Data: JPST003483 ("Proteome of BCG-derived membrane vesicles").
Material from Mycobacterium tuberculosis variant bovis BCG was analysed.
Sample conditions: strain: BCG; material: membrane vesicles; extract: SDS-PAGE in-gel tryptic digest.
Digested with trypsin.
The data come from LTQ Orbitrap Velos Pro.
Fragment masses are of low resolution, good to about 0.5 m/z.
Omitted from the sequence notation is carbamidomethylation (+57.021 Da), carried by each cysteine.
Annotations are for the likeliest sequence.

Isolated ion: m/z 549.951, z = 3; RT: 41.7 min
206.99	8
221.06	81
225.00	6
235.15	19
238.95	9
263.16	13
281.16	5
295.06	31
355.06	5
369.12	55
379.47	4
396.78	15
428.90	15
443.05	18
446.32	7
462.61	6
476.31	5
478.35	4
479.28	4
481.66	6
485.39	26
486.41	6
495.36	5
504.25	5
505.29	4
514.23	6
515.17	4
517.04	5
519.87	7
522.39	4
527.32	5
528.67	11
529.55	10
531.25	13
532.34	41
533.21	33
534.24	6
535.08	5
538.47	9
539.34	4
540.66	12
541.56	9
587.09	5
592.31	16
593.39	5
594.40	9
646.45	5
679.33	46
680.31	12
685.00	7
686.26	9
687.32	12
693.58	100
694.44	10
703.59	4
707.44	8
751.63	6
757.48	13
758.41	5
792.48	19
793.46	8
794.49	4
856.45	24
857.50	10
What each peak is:
235.15,a2
263.16,b2
396.78,y7++
428.90,b8++
446.32,y8++
476.31,b9-H2O++
478.35,y4
485.39,b9++
519.87,b10-H2O++
531.25,y10++
592.31,y5
593.39,y5 iso1
679.33,y6
680.31,y6 iso1
693.58,y13++
757.48,b7
758.41,b7 iso1
792.48,y7
793.46,y7 iso1
856.45,b8
857.50,b8 iso1
Potential peptides:
1) DFPQVVAVISNMAEK (confidence 99%)
Modified residues: none; Formula: C73H118N18O23S; Calculated monoisotopic mass: 1646.8338 Da; Share of listed intensity explained: 43%; Bond coverage: 7 of 14; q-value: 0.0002; Protein's organism: Mycobacterium tuberculosis; Observed mass: 1646.831 Da; Order not shown by the fragments: D1-F2, P3-V5, V6-A7, M12-K15